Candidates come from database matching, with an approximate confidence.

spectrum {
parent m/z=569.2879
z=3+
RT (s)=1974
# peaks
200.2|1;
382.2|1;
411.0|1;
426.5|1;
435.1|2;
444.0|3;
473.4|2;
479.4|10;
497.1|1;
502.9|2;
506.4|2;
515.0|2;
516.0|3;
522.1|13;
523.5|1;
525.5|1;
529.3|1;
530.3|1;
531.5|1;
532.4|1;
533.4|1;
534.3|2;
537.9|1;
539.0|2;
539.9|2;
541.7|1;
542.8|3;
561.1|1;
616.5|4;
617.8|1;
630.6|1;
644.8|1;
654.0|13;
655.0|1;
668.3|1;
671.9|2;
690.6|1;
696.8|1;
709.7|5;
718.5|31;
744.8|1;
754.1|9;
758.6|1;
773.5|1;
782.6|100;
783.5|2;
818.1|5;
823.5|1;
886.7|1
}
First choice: AAGAEE(+57.02)YAQQEVVKR
How sure: moderate
Annotation:
782.6  y13^2
718.5  y11^2
654.0  y10^2
522.1  y13^3
479.4  y8^2 or y11^3
754.1  y12^2
818.1  y14^2
444.0  y7^2

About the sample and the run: The study covers Mus musculus and Rattus norvegicus. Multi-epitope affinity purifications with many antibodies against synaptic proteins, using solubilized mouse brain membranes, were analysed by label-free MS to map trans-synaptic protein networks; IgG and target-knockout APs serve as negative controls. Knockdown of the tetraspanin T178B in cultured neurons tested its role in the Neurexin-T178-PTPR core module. Experimental condition: material: brain membrane fraction; treatment: affinity purification with anti-RTN4R; method: Orbitrap Elite, CID top10. Digestion of the proteins employed trypsin. Fragment m/z values are accurate only to about 0.5.